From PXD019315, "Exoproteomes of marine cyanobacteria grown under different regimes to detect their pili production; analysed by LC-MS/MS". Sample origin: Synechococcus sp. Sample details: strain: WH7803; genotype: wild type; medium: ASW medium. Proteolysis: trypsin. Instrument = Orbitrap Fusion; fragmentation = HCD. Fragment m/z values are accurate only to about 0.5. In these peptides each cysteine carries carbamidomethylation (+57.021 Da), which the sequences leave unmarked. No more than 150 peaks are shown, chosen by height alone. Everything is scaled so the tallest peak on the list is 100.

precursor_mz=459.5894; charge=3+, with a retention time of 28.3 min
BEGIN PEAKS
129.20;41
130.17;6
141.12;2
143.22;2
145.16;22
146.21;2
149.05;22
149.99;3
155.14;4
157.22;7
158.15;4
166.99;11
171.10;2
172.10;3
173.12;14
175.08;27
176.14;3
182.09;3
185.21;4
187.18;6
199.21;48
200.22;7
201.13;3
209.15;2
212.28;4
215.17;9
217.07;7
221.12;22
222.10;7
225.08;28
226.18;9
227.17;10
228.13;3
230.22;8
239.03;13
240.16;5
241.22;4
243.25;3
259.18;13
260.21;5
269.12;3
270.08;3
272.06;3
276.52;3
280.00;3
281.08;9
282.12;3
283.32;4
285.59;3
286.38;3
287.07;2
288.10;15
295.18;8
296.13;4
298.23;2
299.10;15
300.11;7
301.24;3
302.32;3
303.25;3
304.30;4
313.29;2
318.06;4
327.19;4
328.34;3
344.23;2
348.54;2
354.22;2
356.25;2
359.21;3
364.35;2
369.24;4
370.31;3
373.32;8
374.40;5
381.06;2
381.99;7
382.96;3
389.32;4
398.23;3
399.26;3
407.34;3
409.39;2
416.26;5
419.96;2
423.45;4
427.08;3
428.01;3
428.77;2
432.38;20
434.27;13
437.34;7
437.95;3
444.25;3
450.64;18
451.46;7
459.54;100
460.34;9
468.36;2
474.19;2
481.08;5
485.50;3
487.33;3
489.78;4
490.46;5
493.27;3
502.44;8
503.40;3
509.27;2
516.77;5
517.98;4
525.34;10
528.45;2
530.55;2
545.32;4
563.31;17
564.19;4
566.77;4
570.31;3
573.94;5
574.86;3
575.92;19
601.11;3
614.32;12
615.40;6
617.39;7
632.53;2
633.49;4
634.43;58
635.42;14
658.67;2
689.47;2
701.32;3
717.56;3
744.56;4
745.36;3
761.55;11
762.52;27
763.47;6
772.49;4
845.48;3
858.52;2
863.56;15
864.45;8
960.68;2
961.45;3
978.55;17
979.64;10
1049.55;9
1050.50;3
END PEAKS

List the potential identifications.
LITADTKAEMKR
Match confidence: firm

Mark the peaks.
175.08 -> y1, 199.21 -> a2, 227.17 -> b2, 381.99 -> y6^2, 399.26 -> b4, 432.38 -> y7^2, 434.27 -> y3, 525.34 -> y9^2, 545.32 -> y4-H2O, 563.31 -> y4, 564.19 -> y4 iso1, 575.92 -> y10^2, 617.39 -> y5-NH3, 634.43 -> y5, 635.42 -> y5 iso1, 762.52 -> y6, 763.47 -> y6 iso1, 863.56 -> y7, 864.45 -> y7 iso1, 978.55 -> y8, 979.64 -> y8 iso1, 1049.55 -> y9, 1050.50 -> y9 iso1